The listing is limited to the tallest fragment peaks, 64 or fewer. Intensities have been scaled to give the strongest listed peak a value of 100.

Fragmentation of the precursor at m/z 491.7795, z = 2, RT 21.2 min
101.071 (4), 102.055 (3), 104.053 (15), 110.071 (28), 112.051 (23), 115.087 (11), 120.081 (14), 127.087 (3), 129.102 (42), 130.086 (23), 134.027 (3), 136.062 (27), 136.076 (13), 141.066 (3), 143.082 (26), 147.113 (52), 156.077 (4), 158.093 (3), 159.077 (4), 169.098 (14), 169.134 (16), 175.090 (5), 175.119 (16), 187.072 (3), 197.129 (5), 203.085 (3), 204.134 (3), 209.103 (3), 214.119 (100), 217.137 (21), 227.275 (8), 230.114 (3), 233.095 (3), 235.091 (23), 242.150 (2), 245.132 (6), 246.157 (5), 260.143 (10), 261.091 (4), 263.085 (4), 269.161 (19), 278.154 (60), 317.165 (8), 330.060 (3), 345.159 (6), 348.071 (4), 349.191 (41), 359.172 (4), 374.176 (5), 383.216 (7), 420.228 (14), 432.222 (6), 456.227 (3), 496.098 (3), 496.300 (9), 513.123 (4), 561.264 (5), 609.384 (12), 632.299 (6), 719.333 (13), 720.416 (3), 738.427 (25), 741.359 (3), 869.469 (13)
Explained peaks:
- imm. H, 110.071
- y6+, 738.427
- a2+, 217.137
- y1+, 175.119
- imm. M, 104.053
- y7+, 869.469
- y5+, 609.384
- y4+, 496.300
- y3+, 383.216
- b2+, 245.132
- b3+, 374.176
- y1-NH3+, 158.093
- imm. E, 102.055
- y6-H2O+, 720.416
Candidate: IMELIAHR
Certainty: 98%
PTMs: none | Elemental formula: C43H75N13O11S | Calculated monoisotopic mass: 981.5430 Da | Share of listed intensity explained: 20% | Bond coverage: 6 of 7 | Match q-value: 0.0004 | Precursor neutral mass: 981.544 Da | Stretches of unproven order: A6-H7

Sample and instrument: enzyme=trypsin. MS2 fragmentation method: HCD.